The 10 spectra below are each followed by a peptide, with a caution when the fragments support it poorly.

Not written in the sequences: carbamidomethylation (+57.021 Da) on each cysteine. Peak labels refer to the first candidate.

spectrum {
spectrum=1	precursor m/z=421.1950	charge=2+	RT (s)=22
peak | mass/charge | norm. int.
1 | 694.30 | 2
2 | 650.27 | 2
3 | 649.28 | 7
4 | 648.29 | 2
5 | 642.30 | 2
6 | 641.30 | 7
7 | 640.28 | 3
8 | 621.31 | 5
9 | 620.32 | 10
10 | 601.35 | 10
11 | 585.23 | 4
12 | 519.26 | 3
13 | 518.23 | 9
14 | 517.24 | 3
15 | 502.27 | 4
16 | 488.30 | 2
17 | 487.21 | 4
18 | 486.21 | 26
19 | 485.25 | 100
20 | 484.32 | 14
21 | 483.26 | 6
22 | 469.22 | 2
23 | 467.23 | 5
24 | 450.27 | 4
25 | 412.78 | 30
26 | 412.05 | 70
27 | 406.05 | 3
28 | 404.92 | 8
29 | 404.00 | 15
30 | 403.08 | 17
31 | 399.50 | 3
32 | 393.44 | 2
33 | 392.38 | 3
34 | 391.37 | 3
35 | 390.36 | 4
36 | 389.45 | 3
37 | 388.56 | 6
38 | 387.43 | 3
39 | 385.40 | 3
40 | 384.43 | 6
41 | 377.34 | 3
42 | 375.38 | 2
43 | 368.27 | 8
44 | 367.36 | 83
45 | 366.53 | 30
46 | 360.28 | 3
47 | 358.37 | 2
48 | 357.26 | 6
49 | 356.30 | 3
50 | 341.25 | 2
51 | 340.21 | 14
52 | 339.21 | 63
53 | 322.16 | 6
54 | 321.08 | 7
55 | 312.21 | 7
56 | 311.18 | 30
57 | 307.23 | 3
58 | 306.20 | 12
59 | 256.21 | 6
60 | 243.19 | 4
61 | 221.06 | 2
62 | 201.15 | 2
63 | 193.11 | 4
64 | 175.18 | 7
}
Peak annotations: {"175.18": "y1 +R", "485.25": "y3 +YM(+15.99)", "641.30": "y5 +GV", "201.15": "b2 +EA", "357.26": "b4 +GV", "339.21": "b4-H2O", "502.27": "b5-H2O", "649.28": "b6-H2O", "412.05": "precursor-H2O++", "486.21": "y3 iso1", "642.30": "y5 iso1", "650.27": "b6-H2O iso1"}
Possible identities:
* EAGVYM(+15.99)R, medium

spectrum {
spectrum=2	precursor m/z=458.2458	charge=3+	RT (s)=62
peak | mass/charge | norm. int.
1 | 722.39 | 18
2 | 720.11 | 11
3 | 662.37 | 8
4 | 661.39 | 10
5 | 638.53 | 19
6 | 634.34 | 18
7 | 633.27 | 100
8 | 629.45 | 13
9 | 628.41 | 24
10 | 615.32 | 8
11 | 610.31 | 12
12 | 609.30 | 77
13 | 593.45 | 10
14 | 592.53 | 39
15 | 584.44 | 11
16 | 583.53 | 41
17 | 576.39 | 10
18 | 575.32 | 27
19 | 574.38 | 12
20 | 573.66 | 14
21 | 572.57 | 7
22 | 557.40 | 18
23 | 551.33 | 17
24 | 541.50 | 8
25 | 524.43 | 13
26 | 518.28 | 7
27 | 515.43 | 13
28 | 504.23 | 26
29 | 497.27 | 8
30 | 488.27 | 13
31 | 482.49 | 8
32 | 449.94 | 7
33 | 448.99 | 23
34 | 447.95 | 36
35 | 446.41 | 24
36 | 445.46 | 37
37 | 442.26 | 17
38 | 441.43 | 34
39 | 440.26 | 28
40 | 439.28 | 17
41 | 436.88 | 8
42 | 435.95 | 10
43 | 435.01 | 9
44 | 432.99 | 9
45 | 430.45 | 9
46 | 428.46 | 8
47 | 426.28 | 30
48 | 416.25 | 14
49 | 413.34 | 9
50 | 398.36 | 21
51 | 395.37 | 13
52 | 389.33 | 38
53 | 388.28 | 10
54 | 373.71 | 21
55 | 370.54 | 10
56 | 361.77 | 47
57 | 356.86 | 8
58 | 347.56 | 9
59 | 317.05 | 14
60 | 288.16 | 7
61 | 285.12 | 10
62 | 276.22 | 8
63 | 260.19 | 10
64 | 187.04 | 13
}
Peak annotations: -
Possible identities: unassigned

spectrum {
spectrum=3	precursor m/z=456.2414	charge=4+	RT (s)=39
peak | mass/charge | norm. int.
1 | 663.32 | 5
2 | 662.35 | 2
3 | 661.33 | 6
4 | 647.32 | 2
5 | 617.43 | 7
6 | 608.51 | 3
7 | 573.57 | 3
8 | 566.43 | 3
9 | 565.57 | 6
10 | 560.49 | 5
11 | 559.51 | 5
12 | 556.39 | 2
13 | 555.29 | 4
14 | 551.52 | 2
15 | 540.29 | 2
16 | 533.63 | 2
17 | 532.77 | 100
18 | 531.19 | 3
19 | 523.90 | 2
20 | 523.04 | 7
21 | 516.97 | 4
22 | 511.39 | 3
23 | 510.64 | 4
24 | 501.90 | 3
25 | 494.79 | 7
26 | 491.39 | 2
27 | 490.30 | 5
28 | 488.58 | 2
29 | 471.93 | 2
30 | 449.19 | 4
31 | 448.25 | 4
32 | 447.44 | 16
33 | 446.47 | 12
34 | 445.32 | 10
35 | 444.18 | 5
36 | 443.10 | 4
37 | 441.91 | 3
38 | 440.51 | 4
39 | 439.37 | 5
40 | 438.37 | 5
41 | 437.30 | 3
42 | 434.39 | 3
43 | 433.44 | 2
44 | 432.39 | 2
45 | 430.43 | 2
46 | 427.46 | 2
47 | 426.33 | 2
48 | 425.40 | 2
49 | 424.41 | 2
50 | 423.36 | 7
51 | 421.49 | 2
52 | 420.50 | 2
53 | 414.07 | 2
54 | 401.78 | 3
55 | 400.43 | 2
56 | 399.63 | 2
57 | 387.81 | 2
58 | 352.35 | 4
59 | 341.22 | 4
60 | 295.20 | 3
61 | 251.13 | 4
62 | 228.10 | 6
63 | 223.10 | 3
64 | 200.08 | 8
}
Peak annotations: -
Possible identities: no peptide assigned

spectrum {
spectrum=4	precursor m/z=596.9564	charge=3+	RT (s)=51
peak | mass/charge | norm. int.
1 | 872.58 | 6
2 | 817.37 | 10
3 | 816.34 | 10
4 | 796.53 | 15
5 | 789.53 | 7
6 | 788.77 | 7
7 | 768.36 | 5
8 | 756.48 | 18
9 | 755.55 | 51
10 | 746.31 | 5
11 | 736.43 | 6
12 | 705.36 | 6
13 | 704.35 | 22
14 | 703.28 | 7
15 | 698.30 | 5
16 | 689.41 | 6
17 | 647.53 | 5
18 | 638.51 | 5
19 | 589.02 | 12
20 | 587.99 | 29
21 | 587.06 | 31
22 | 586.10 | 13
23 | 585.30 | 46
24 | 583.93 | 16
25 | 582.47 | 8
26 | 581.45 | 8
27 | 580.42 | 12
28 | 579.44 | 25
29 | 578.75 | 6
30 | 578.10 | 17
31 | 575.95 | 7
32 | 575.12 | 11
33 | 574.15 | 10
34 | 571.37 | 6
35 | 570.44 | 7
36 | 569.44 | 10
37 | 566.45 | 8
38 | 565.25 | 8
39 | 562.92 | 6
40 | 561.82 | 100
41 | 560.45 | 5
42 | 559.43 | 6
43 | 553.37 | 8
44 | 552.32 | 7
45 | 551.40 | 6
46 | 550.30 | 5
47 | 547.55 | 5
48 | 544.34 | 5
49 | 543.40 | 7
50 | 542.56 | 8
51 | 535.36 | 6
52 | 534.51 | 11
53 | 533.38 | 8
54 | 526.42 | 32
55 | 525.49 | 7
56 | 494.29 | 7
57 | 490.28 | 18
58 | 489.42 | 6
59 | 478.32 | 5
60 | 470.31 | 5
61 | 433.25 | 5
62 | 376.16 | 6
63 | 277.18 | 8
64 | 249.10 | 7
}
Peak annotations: -
Possible identities: unknown

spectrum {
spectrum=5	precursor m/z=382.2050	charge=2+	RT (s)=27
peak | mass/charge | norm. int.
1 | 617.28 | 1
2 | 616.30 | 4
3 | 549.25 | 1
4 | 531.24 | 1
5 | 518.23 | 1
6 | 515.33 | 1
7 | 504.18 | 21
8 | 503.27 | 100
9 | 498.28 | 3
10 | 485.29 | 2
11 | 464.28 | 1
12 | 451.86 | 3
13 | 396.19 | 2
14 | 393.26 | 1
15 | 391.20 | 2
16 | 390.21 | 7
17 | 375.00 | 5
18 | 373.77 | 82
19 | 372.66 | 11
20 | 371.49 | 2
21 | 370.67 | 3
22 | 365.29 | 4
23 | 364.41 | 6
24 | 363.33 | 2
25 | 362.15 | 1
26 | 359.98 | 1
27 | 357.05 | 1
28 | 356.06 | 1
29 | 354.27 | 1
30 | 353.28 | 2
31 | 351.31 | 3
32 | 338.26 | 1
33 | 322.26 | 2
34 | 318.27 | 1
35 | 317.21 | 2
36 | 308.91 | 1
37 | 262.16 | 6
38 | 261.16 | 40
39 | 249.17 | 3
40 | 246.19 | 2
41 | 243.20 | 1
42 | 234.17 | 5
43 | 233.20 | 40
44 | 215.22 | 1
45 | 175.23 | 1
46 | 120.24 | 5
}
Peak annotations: {"317.21": "y3 +AAR", "503.27": "y5 +EG", "616.30": "y6 +L", "261.16": "b2 +FL", "390.21": "b3 +E", "233.20": "a2", "391.20": "b3 iso1", "504.18": "y5 iso1", "617.28": "y6 iso1"}
Possible identities:
* FLEGAAR, fairly high
Theoretical neutral mass: 762.4024 Da | Order taken from the database: A5-R7

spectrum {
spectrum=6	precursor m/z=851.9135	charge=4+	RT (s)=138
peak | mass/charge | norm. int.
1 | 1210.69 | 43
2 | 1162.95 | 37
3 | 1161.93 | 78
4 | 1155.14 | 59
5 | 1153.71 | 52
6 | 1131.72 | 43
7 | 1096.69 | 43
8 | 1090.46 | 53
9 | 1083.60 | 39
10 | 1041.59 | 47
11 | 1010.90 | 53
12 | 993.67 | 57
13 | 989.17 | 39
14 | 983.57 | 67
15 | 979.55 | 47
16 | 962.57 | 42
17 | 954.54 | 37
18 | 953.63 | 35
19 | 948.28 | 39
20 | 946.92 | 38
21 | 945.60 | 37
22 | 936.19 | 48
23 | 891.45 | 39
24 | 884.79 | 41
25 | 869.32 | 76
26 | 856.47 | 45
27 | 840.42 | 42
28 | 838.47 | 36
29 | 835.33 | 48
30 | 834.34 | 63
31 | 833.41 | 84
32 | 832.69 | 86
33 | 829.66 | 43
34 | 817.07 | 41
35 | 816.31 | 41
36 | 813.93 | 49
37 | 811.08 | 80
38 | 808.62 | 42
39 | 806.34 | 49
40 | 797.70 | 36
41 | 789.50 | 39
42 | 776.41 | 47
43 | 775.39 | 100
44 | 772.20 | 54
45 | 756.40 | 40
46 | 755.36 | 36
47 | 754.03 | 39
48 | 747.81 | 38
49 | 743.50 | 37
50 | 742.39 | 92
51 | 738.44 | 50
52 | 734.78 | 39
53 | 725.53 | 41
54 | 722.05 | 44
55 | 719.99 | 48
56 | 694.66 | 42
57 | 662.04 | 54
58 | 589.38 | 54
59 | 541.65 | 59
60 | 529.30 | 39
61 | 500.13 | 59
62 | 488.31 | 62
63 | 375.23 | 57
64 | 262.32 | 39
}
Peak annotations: -
Possible identities: no confident match

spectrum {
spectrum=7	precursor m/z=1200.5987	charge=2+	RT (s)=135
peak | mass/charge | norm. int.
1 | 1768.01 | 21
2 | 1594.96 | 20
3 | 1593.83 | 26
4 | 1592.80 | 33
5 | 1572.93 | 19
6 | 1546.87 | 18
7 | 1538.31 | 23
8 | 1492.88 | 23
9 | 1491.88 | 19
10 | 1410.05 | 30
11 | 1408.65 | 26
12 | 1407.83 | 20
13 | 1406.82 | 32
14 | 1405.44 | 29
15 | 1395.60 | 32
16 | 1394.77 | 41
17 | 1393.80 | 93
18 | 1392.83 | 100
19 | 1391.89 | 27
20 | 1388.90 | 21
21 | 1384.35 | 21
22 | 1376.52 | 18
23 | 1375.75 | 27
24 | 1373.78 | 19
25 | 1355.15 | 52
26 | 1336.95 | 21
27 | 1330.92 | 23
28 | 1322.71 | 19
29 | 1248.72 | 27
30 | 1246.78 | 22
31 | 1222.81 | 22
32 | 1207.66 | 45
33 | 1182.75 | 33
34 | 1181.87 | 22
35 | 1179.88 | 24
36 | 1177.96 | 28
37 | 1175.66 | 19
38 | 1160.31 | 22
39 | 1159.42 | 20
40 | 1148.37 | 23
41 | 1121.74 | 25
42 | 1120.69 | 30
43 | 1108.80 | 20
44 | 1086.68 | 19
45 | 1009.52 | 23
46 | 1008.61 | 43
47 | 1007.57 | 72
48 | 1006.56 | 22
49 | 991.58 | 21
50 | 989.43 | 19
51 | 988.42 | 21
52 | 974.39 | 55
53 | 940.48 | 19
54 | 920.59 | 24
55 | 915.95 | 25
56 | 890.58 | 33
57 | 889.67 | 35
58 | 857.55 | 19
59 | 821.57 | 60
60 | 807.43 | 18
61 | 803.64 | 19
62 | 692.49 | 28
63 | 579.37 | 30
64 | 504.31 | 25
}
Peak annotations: {"807.43": "b7", "920.59": "b8 +I", "1007.57": "b9 +S", "1322.71": "b12 +TLT", "1375.75": "y12-H2O", "504.31": "b5-H2O", "1008.61": "b9 iso1"}
Possible identities:
* VTM(+15.99)SSREISTLTGKQHGHVCR, very low

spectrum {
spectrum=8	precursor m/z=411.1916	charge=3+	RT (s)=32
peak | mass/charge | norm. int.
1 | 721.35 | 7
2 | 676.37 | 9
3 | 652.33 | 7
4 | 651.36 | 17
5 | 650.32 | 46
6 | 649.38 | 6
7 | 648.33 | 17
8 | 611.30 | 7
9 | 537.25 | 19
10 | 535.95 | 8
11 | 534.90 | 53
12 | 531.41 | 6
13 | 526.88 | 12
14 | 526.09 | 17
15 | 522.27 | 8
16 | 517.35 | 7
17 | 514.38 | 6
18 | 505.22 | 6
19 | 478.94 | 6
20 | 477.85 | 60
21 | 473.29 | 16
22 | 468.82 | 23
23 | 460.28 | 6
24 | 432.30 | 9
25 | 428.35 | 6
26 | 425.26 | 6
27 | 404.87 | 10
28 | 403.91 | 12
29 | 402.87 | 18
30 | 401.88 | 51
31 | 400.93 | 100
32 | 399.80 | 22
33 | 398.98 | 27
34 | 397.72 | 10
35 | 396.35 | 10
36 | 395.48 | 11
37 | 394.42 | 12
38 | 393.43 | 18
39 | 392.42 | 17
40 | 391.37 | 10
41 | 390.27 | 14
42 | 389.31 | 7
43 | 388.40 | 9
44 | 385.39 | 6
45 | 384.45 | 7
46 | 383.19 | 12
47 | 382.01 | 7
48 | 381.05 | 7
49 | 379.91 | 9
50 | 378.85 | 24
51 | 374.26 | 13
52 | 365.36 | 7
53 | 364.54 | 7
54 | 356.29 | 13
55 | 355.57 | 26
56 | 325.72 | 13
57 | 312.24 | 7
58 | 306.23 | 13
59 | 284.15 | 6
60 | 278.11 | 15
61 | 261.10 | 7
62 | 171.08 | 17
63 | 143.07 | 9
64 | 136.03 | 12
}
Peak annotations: {"312.24": "y2 +HR", "425.26": "y3 +L", "611.30": "y5 +GE", "306.23": "y5++", "355.57": "y6++ +V", "477.85": "y8++ +ED", "534.90": "y9++ +N", "278.11": "b2 +YN", "522.27": "b4 +ED", "537.25": "y4-NH3", "261.10": "b2-NH3", "505.22": "b4-NH3", "136.03": "imm. Y"}
Possible identities:
* YNEDVGELHR, fairly high
Theoretical neutral mass: 1230.5629 Da | Order taken from the database: E3-D4, G6-E7, H9-R10

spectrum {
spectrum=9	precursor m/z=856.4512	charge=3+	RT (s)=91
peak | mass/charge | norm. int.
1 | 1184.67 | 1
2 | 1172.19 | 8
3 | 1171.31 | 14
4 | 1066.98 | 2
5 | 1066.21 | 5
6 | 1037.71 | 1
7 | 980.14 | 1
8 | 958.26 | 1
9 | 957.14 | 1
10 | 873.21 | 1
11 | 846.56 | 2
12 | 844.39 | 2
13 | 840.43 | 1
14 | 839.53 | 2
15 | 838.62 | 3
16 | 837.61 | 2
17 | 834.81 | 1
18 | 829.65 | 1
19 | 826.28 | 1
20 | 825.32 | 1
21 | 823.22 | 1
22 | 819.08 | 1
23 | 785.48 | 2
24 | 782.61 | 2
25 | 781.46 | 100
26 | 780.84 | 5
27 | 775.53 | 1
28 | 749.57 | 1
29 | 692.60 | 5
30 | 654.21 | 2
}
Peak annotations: {"692.60": "y13++", "1066.21": "y20++", "1171.31": "y22++ +PL", "781.46": "y22+++"}
Possible identities:
* LLPLGDDVTFIPGHGPLSTLGYER, fairly high
Theoretical neutral mass: 2566.3431 Da | Order taken from the database: P3-L4, G5-I11, P12-R24

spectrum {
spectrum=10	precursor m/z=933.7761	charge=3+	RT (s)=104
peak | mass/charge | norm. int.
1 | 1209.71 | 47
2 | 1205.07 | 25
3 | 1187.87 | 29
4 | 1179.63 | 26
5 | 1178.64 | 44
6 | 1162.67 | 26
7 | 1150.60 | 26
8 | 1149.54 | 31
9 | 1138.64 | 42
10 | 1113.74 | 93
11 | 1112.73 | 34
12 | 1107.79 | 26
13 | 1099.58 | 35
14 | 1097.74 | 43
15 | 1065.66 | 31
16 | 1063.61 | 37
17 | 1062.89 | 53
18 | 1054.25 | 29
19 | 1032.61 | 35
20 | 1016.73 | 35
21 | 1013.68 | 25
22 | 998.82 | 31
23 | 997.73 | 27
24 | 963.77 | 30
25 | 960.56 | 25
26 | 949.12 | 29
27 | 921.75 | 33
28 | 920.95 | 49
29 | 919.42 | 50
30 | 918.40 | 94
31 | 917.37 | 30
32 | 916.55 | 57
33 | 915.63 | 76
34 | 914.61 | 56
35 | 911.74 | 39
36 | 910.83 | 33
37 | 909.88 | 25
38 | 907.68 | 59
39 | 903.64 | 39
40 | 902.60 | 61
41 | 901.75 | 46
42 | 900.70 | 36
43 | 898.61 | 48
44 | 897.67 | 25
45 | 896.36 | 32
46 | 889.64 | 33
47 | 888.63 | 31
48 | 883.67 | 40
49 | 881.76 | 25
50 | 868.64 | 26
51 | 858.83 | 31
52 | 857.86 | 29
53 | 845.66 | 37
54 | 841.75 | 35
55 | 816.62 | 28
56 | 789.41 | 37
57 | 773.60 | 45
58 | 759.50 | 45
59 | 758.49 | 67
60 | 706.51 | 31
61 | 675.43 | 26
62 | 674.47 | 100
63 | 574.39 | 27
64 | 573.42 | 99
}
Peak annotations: -
Possible identities: no reliable match

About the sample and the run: The study profiles the proteome of Salmonella enterica serovar Typhimurium cells infected with the giant phage SPN3US. It compares them with an uninfected culture at 20 minutes post infection. Each sample's gel lane was cut into six slices that were analysed separately. The digest was prepared with trypsin. Note that the instrument was LTQ Orbitrap Velos. Fragments were measured at unit resolution, so match them within 0.5 m/z.